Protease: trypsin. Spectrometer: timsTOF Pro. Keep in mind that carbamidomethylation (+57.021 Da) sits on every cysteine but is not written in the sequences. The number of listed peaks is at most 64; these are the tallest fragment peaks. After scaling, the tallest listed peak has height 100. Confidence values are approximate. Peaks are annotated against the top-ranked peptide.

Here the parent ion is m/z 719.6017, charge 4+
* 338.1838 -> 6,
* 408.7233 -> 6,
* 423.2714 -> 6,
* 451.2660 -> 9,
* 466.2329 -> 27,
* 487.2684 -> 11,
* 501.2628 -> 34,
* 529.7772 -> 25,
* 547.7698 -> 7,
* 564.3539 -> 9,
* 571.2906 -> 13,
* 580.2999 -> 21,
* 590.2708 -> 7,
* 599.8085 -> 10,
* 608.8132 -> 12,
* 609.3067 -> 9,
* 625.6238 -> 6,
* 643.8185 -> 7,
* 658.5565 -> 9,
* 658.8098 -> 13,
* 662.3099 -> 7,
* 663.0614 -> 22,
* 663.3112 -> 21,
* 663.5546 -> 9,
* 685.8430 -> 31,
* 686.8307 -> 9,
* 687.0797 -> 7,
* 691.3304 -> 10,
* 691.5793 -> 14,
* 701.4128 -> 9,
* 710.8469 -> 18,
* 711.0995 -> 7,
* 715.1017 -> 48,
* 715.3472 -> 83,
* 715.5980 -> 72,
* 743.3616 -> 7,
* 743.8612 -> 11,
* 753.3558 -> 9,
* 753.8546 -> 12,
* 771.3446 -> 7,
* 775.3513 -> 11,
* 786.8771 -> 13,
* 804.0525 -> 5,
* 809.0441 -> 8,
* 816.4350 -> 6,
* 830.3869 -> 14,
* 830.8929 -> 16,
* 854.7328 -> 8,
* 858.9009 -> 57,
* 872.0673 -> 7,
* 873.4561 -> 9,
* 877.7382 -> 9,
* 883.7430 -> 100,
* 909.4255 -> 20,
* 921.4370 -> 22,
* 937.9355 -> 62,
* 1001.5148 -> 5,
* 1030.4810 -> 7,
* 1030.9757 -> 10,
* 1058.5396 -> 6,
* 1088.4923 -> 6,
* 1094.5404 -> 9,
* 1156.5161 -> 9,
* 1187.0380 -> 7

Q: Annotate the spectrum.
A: 466.23: y4 | 1094.54: y9 | 547.77: y9++ | 685.84: y11++ | 743.36: y12++ | 786.88: y13++ | 830.39: y14++ | 858.90: y15++ | 909.43: y16++ | 937.94: y17++ | 625.62: y17+++ | 1030.48: y19++ | 1156.52: y21++ | 771.34: y21+++ | 809.04: y22+++ | 854.73: y23+++ | 883.74: y24+++ | 663.06: y24++++ | 921.44: y25+++ | 691.33: y25++++ | 451.27: b4 | 564.35: b5 | 701.41: b6 | 816.44: b7 | 408.72: b7++ | 873.46: b8 | 1001.51: b9 | 501.26: b9++ | 1058.54: b10 | 529.78: b10++ | 580.30: b11++ | 608.81: b12++ | 753.36: b15++ | 804.05: b22+++ | 571.29: b11-H2O++ | 599.81: b12-H2O++ | 643.82: b13-NH3++ | 686.83: b14-H2O++ | 423.27: a4 | 715.10: p-H2O++++ | 715.35: p-NH3++++ | 338.18: int ISH | 663.31: y24++++ isotope | 691.58: y25++++ isotope | 715.60: p-NH3++++ isotope | 743.86: y12++ isotope | 753.85: b15++ isotope | 830.89: y14++ isotope | 1030.98: y19++ isotope

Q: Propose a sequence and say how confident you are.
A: LISHLHDGQGTGSSDYIPRPYDSTMK
Match confidence: 99%
Lower-ranked matches: none